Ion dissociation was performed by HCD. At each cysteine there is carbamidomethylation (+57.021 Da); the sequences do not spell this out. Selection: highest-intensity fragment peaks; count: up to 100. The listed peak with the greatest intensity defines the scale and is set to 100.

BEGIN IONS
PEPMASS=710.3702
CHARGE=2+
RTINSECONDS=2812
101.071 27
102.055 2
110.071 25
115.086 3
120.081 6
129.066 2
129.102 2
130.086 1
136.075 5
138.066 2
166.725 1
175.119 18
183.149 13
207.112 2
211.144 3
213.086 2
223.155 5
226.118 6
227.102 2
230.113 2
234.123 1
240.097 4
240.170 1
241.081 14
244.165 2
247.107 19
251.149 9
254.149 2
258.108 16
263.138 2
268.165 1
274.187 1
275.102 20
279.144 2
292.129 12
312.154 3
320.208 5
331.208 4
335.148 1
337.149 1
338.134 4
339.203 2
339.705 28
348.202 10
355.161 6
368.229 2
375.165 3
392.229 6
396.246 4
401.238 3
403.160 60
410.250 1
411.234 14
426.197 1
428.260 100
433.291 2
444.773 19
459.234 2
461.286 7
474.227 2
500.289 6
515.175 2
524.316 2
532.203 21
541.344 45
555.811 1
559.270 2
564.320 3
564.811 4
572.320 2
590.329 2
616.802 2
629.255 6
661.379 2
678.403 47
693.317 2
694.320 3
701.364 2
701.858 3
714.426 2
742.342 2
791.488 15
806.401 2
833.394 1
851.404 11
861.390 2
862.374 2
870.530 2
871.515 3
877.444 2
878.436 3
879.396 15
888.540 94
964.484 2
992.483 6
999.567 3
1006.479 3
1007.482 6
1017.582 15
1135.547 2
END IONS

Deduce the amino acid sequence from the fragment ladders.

From precursor m/z 710.3702 and charge 2+, the neutral mass comes to 1418.726 Da.

y series read C-terminus first; origin at water plus a proton (19.018):
y1 175.119: +156.101 = R
y2 274.187: +99.068 = V
y3 331.208: +57.021 = G
y4 428.260: +97.052 = P
y5 541.344: +113.084 = L/I
y6 678.403: +137.059 = H
y7 791.488: +113.085 = L/I
y8 888.540: +97.052 = P
y9 1017.582: +129.042 = E
MH+ minus the last y ion: 402.15 = a gap of unknown composition

The b series is read from the N-terminus and starts from a proton (1.007):
b ion 275.102: +274.095 = a gap of unknown composition
b ion 403.160: +128.058 = Q
b ion 532.203: +129.043 = E
b ion 629.255: +97.052 = P
b ion 742.342: +113.087 = L/I
b ion 879.396: +137.054 = H
b ion 992.483: +113.087 = L/I

The steps fix (274.095 Da)QEPLHLPGVR, where a mass stands for residues that they leave open. L stands for leucine or isoleucine, which have the same mass.

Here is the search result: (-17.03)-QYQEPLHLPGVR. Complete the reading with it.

- (-17.03)-QY: calculated 274.095, observed 274.095
Peptide mass: 1418.731 Da (calculated).

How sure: confident
What each peak is: 101.071 [Q immonium] | 102.055 [E immonium] | 110.071 [H immonium] | 136.075 [Y immonium] | 175.119 [y1] | 183.149 [PL-CO internal] | 211.144 [PL internal] | 223.155 [LH-CO internal] | 227.102 [EP internal] | 230.113 [QE-CO internal] | 240.097 [QE-H2O internal] | 247.107 [a2] | 251.149 [LH internal] | 254.149 [PGV internal] | 258.108 [QE internal] | 268.165 [LPG internal] | 274.187 [y2] | 275.102 [b2] | 292.129 [YQ internal] | 331.208 [y3] | 337.149 [QEP-H2O internal] | 339.705 [y6++] | 348.202 [PLH internal] | 355.161 [QEP internal] | 375.165 [a3] | 396.246 [y7++] | 403.160 [b3] | 410.250 [y4-H2O] | 411.234 [y4-NH3] | 428.260 [y4] | 444.773 [y8++] | 461.286 [PLHL internal] | 500.289 [y9-H2O++] | 515.175 [b4-NH3] | 524.316 [y5-NH3] | 532.203 [b4] | 541.344 [y5] | 564.320 [y10-H2O++] | 564.811 [y10-NH3++] | 629.255 [b5] | 661.379 [y6-NH3] | 678.403 [y6] | 701.364 [p-H2O++] | 701.858 [p-NH3++] | 742.342 [b6] | 791.488 [y7] | 851.404 [a7] | 861.390 [b7-H2O] | 862.374 [b7-NH3] | 871.515 [y8-NH3] | 879.396 [b7] | 888.540 [y8] | 964.484 [a8] | 992.483 [b8] | 999.567 [y9-H2O] | 1017.582 [y9]